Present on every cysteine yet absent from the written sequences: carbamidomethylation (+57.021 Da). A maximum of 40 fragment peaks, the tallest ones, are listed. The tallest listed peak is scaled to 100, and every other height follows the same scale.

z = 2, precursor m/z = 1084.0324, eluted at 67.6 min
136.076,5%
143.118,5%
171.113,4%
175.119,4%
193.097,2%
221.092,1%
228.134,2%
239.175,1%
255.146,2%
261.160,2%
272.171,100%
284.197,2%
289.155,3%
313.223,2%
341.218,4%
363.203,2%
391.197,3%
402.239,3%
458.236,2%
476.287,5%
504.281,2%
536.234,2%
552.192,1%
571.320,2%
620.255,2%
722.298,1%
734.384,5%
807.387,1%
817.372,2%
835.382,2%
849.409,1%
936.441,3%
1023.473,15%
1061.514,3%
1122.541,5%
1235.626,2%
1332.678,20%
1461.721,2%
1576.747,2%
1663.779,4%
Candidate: GILGYSDEPLVSSDYIADPR
Posterior probability: 99%
Modifications: none
Calculated monoisotopic mass: 2166.0481 Da
Error: +1.0 ppm
Matched intensity: 89%
Bond coverage: 17 of 19
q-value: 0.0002
Observed mass: 2166.050 Da
Fragment assignments: 136.08 -> immonium Y; 143.12 -> a2; 171.11 -> b2; 175.12 -> y1; 193.10 -> int GY-CO; 221.09 -> int GY; 255.15 -> y2-NH3; 272.17 -> y2; 284.20 -> b3; 313.22 -> a4; 341.22 -> b4; 458.24 -> y4; 476.29 -> a5; 504.28 -> b5; 571.32 -> y5; 734.38 -> y6; 807.39 -> a8; 817.37 -> b8-H2O; 835.38 -> b8; 849.41 -> y7; 936.44 -> y8; 1023.47 -> y9; 1122.54 -> y10; 1235.63 -> y11; 1332.68 -> y12; 1461.72 -> y13; 1576.75 -> y14; 1663.78 -> y15

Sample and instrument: Cleaved with trypsin. Data were collected with HCD fragmentation on Orbitrap Exploris 480.